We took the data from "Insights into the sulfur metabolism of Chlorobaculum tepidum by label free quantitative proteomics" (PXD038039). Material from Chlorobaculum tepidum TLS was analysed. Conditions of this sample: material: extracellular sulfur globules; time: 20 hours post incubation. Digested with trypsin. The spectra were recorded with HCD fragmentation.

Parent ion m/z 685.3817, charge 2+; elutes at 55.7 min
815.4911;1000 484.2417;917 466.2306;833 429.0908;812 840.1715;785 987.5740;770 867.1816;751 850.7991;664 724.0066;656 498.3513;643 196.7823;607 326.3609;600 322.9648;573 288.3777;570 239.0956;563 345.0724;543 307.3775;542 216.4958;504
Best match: (-17.03)-QSALTAELVDVLK
Confidence: high
Modified residues: cyclisation to pyroglutamate on the N-terminus
Molecular formula: C61H104N14O21
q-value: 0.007
Protein match: Pentapeptide repeat family protein (CT0572, Q8KEW0)
Observed mass: 1368.749 Da
Residues whose order the peaks leave open: Q1-L4, E7-K13
Ion assignments: 815.4911 (y7) | 484.2417 (b5) | 466.2306 (b5-H2O) | 987.5740 (y9)